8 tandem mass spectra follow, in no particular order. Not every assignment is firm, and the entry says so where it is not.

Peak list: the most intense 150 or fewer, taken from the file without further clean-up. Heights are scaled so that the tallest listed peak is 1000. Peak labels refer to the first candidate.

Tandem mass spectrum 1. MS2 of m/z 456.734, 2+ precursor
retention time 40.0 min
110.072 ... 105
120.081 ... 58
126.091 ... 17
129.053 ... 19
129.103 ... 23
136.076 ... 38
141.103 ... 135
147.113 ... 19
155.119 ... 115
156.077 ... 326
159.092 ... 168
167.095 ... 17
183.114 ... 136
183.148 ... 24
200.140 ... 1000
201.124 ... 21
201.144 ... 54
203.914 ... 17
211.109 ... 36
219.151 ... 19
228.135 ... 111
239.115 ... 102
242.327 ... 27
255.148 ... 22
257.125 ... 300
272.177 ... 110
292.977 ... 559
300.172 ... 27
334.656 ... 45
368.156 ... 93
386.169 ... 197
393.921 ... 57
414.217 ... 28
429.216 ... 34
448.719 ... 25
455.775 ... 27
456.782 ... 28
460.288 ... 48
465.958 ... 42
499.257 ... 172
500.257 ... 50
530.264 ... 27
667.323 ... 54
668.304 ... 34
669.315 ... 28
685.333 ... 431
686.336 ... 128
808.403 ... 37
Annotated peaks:
156.077,y1
257.125,y2
386.169,y3
499.257,y4
685.333,y5
228.135,b2
414.217,b3
239.115,y2-H2O
368.156,y3-H2O
667.323,y5-H2O
211.109,b2-NH3
200.140,a2
272.177,int. IW-CO
300.172,int. IW
429.216,int. WLE
530.264,int. WLET
110.072,Imm-H
159.092,Imm-W
201.144,a2 M+1
500.257,y4 M+1
686.336,y5 M+1
Best candidate: NIWLETH (very high)

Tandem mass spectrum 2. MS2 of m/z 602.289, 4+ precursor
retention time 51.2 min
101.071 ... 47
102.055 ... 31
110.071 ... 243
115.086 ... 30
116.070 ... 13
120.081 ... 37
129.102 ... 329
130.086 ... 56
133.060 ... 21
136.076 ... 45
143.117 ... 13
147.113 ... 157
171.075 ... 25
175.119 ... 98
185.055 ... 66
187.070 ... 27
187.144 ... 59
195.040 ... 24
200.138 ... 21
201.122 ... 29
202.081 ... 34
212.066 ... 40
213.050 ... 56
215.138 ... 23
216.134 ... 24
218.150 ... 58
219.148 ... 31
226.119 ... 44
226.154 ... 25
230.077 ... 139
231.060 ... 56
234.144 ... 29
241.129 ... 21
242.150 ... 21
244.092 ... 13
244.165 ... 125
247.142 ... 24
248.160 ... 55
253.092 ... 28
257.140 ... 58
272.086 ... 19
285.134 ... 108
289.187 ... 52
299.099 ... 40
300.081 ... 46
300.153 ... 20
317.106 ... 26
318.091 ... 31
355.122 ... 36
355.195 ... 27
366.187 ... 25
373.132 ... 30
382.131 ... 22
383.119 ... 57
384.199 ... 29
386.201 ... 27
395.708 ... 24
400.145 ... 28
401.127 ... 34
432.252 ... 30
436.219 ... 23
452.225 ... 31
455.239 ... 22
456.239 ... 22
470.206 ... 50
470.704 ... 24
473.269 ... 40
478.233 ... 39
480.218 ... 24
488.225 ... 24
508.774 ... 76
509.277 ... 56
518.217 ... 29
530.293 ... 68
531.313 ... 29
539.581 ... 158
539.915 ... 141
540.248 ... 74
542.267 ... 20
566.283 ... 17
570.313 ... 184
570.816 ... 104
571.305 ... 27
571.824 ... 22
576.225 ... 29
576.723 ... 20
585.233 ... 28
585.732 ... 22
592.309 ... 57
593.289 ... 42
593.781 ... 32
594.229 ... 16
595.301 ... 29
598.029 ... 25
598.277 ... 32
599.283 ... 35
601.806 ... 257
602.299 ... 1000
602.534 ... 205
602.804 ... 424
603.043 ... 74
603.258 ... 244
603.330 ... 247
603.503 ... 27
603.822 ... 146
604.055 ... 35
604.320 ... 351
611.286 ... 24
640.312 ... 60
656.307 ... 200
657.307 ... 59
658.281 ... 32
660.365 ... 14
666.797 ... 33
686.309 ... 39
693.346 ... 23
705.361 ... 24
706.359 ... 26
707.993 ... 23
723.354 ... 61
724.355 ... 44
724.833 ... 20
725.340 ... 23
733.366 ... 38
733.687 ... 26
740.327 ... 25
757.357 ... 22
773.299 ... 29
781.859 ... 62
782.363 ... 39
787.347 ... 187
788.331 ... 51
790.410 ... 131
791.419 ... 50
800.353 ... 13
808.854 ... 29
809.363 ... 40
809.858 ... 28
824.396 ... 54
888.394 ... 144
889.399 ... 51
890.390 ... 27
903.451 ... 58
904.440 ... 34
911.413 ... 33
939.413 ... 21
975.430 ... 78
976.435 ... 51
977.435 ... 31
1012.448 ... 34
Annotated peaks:
147.113,y1
248.160,y2
473.269,y4
530.293,y5
693.346,y6
790.410,y7
395.708,y7++
781.859,y13++
593.289,y15+++
285.134,b2
384.199,b3
455.239,b4
542.267,b5
539.581,b14+++
129.102,y1-H2O
130.086,y1-NH3
116.070,y2-NH3++
888.394,y8-NH3
366.187,b3-H2O
611.286,b6-H2O
257.140,a2
598.029,p-NH3++++
355.122,int. QED-H2O
373.132,int. QED
101.071,Imm-Q
102.055,Imm-E
110.071,Imm-H
120.081,Imm-F
136.076,Imm-Y
539.915,b14+++ M+1
540.248,b14+++ M+2
598.277,p-NH3++++ M+1
782.363,y13++ M+1
791.419,y7 M+1
889.399,y8-NH3 M+1
Best candidate: HFVASSSKDERQEDPYGPQTK (high)

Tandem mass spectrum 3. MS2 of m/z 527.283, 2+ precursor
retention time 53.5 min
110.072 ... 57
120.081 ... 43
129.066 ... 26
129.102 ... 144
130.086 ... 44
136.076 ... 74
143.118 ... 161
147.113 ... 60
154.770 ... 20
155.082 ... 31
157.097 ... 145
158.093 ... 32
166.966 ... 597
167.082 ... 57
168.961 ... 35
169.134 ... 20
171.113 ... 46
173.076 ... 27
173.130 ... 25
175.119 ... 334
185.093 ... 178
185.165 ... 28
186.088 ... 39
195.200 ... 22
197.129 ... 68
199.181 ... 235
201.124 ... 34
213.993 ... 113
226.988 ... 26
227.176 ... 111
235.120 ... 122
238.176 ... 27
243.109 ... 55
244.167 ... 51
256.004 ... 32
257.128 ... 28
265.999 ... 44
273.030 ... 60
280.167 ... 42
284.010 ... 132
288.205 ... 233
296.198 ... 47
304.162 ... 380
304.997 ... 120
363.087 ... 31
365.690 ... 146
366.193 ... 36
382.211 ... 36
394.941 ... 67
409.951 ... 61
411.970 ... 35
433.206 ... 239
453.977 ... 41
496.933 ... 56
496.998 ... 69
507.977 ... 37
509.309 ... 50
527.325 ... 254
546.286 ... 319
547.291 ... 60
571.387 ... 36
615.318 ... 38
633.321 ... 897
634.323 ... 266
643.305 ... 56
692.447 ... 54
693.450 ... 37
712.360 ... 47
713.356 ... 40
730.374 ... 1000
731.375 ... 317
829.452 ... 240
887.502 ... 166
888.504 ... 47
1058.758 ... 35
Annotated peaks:
175.119,y1
304.162,y2
433.206,y3
546.286,y4
633.321,y5
730.374,y6
365.690,y6++
158.093,y1-NH3
712.360,y6-H2O
197.129,a2
296.198,a3
157.097,int. PS-CO
167.082,int. PS-H2O
173.130,int. SI-CO
185.093,int. PS
201.124,int. SI
366.193,y6++ M+1
547.291,y4 M+1
634.323,y5 M+1
731.375,y6 M+1
Best candidate: [-17.0265]-QLVPSIEER (very high)

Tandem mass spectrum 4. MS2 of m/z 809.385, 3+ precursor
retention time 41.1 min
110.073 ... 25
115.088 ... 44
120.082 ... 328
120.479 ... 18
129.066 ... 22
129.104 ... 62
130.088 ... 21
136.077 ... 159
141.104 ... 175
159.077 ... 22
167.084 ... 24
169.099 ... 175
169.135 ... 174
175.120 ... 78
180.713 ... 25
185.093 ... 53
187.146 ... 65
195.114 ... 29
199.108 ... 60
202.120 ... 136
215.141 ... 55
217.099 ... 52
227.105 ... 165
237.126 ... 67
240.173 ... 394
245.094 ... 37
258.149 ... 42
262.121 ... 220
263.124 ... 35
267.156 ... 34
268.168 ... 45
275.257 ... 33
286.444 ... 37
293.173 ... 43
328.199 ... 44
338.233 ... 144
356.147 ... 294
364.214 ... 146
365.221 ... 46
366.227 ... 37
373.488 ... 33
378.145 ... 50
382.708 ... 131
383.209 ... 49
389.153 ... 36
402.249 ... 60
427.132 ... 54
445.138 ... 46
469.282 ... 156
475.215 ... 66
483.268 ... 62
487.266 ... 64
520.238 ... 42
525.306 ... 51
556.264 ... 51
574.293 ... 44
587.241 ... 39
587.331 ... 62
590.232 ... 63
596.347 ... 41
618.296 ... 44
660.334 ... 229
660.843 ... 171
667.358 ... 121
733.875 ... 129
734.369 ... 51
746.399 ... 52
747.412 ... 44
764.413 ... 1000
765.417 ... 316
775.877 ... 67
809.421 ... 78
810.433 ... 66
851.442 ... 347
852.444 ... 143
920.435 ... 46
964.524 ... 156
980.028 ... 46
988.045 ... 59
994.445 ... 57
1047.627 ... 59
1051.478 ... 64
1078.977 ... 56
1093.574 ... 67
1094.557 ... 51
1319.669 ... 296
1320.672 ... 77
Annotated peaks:
483.268,y4
667.358,y6
764.413,y7
382.708,y7++
851.442,y8
964.524,y9
1093.574,y10
1319.669,y12
660.334,y12++
733.875,y13++
129.104,y1-H2O
130.088,y1-NH3
328.199,y3-H2O
746.399,y7-H2O
775.877,y14-NH3++
356.147,int. PEE
556.264,int. PEELS
110.073,Imm-H
120.082,Imm-F
383.209,y7++ M+1
765.417,y7 M+1
852.444,y8 M+1
1320.672,y12 M+1
Best candidate: [+43.0058]-PVPSTC[+57.0215]SSTFPEELSPPSHQAK (high)

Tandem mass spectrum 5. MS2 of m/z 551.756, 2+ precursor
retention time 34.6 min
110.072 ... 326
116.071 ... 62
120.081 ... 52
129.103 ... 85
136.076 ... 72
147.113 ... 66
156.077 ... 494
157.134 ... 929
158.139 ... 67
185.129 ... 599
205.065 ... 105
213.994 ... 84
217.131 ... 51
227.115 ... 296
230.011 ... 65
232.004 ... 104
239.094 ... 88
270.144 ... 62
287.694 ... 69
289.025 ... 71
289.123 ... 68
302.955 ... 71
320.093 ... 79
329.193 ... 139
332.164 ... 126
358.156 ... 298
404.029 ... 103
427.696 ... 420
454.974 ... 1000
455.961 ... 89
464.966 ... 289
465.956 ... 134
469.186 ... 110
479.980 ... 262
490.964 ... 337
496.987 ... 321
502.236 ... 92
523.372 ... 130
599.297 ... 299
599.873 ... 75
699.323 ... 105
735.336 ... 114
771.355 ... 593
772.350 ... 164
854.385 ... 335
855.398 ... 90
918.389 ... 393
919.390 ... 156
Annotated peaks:
156.077,y1
227.115,y2
358.156,y3
599.297,y5
771.355,y7
918.389,y8
185.129,b2
332.164,b3
469.186,y4-NH3
854.385,y8-CH4SO
157.134,a2
205.065,int. M[+15.9949]G
320.093,int. M[+15.9949]GD
110.072,Imm-H
158.139,a2 M+1
919.390,y8 M+1
Best candidate: AIM[+15.9949]GDIQMAH (very high)

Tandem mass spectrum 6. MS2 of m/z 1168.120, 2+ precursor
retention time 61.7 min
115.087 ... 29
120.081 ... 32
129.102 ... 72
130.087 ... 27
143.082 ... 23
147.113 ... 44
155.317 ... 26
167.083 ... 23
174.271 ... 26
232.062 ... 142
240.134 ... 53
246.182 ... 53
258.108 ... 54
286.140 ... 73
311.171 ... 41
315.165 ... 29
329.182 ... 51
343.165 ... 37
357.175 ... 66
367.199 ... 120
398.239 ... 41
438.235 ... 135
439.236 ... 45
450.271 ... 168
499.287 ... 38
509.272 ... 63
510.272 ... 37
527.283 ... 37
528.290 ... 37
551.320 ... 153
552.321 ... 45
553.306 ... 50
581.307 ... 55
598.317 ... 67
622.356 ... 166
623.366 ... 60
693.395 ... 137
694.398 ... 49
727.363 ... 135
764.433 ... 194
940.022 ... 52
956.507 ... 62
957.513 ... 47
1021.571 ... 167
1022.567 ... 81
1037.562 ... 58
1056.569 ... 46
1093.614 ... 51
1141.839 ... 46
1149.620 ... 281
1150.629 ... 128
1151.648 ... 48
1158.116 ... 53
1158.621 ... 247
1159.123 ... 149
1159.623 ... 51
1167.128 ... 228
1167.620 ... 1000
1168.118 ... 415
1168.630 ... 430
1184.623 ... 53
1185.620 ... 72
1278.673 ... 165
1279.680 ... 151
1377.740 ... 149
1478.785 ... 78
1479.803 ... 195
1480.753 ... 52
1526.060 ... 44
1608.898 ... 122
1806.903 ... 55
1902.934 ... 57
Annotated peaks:
147.113,y1
246.182,y2
450.271,y4
551.320,y5
622.356,y6
693.395,y7
764.433,y8
1021.571,y11
1149.620,y13
1278.673,y14
1377.740,y15
1478.785,y16
129.102,y1-H2O
130.087,y1-NH3
240.134,b3-H2O
115.087,int. AA-CO
143.082,int. AA
258.108,int. EGA
286.140,int. VEG
315.165,int. AAAT
329.182,int. AQ[+0.9840]K
357.175,int. VEGA
120.081,Imm-F
552.321,y5 M+1
694.398,y7 M+1
1022.567,y11 M+1
1150.629,y13 M+1
1279.680,y14 M+1
Best candidate: TGVTAVAQ[+0.9840]KTVEGAGSIAAATGFVK (low); alternatively TGVTAVAQKTVEGAGSIAAATGFVK via the M+1 peak (very low)
A deamidated peptide is hard to tell from a heavier isotope of the unmodified one.

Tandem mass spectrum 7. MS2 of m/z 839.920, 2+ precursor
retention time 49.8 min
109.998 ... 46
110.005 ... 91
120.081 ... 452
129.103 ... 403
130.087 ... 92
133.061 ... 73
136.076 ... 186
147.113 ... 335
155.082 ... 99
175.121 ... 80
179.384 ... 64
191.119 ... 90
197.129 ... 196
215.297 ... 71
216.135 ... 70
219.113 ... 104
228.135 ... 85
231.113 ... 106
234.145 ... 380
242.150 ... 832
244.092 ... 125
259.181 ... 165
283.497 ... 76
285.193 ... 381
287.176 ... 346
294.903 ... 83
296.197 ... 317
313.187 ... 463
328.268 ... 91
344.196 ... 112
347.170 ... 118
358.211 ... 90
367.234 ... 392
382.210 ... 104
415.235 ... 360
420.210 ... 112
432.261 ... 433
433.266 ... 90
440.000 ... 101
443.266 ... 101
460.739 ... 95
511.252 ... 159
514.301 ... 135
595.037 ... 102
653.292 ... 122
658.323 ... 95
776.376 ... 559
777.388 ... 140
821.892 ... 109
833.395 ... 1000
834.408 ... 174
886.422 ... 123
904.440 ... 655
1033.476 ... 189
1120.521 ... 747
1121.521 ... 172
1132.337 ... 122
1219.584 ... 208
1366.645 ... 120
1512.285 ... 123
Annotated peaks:
147.113,y1
234.145,y2
420.210,y4
776.376,y8
833.395,y9
904.440,y10
1033.476,y11
1120.521,y12
1219.584,y13
1366.645,y14
313.187,b3
129.103,y1-H2O
130.087,y1-NH3
216.135,y2-H2O
886.422,y10-H2O
285.193,a3
155.082,int. GP
120.081,Imm-F
1121.521,y12 M+1
Best candidate: [+43.0058]-GLVFVSEAGPTGTGESK (very high)

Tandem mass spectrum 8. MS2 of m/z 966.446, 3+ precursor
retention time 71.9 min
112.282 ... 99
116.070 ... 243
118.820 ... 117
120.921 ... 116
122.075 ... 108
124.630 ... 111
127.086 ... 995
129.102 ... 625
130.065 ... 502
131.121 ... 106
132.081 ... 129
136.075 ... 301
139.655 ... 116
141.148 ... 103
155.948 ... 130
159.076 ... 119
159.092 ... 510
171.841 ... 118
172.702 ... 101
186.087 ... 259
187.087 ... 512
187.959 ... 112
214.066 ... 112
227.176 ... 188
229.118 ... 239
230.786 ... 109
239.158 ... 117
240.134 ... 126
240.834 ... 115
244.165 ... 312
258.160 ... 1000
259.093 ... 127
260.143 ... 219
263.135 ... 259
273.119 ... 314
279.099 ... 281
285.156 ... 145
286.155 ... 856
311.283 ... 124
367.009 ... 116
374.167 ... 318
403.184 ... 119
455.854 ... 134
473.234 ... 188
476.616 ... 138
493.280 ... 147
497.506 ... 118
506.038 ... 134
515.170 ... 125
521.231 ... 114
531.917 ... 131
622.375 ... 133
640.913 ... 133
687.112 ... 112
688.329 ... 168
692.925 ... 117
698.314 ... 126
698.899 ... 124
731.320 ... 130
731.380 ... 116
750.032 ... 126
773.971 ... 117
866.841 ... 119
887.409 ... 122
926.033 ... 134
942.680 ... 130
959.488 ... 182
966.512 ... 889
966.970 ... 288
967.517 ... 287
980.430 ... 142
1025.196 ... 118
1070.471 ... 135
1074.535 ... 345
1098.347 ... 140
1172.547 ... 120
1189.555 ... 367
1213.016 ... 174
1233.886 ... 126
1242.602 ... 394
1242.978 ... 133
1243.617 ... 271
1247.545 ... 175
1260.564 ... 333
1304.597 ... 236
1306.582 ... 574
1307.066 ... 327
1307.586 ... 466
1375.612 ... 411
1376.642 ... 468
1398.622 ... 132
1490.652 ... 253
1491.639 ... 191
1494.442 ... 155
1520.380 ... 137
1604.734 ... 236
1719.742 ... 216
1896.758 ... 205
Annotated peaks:
116.070,y1
244.165,y2
1304.597,y11
688.329,y12++
1070.471,y18++
1306.582,y23++
286.155,b2
1172.547,y10-NH3
1247.545,y22-NH3++
258.160,a2
273.119,int. SGQ
285.156,int. GQV
374.167,int. TSGQ
136.075,Imm-Y
159.092,Imm-W
Best candidate: VWTSGQVEEYDLDADDIN[+0.9840]SRVEMKP (high)

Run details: Sample species: Homo sapiens. Precursors were fragmented using HCD.